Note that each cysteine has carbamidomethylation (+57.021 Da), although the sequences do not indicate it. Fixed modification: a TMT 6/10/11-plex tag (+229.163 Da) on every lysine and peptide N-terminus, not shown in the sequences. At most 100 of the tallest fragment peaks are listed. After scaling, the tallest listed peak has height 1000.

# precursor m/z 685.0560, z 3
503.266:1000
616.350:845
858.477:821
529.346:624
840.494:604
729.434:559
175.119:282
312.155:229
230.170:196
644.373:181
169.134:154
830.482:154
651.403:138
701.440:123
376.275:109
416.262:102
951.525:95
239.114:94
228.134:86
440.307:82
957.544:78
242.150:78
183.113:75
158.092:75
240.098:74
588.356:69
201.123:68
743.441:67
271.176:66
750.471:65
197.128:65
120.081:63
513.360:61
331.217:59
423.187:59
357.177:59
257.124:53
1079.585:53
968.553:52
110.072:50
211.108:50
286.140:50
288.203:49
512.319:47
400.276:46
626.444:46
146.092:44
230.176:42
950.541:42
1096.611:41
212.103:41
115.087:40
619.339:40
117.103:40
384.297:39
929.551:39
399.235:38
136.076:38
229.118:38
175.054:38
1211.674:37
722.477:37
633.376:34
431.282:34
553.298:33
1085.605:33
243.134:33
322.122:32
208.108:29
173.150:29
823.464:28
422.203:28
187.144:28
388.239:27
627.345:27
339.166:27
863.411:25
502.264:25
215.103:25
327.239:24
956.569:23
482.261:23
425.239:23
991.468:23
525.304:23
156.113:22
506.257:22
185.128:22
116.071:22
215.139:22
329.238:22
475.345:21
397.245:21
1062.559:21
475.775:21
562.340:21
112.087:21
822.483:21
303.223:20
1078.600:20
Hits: {"TGDLLEVQQPVDLGALR": 0.99}
Calculated mass: 2052.1418 Da; Precursor mass error: +2.1 ppm; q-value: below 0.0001; Taxon: Homo sapiens; Residues the ladder does not order: G14-A15
Annotation: 175.119 (y1+) | 288.203 (y2+) | 416.262 (y4+) | 529.346 (y5+) | 644.373 (y6+) | 743.441 (y7+) | 840.494 (y8+) | 968.553 (y9+) | 1096.611 (y10+) | 331.217 (b1+) | 388.239 (b2+) | 503.266 (b3+) | 616.350 (b4+) | 729.434 (b5+) | 858.477 (b6+) | 957.544 (b7+) | 1085.605 (b8+) | 158.092 (y1-NH3+) | 271.176 (y2-NH3+) | 399.235 (y4-NH3+) | 512.319 (y5-NH3+) | 627.345 (y6-NH3+) | 822.483 (y8-H2O+) | 823.464 (y8-NH3+) | 950.541 (y9-H2O+) | 951.525 (y9-NH3+) | 475.775 (y9-H2O++) | 1078.600 (y10-H2O+) | 1079.585 (y10-NH3+) | 303.223 (a1+) | 588.356 (a4+) | 701.440 (a5+) | 830.482 (a6+) | 929.551 (a7+) | 169.134 (int PV-CO) | 185.128 (int AL) | 197.128 (int PV) | 201.123 (int DL-CO) | 215.103 (int VD) | 215.139 (int LE-CO) | 228.134 (int VQ) | 229.118 (int DL) | 242.150 (int LGA) | 243.134 (int LE) | 257.124 (int QQ) | 286.140 (int GDL) | 312.155 (int PVD) | 339.166 (int EVQ-H2O) | 357.177 (int EVQ) | 425.239 (int PVDL) | 482.261 (int PVDLG) | 553.298 (int PVDLGA) | 112.087 (imm R-NH3) | 230.170 (whole tag)

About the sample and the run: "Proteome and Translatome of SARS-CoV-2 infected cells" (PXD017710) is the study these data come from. Species sampled: Homo sapiens. Recorded for this sample: run type: fraction series; material: cells; fraction: 3. Proteolysis was carried out with trypsin. The mass spectrometer used was Q Exactive HF, with HCD as the fragmentation method.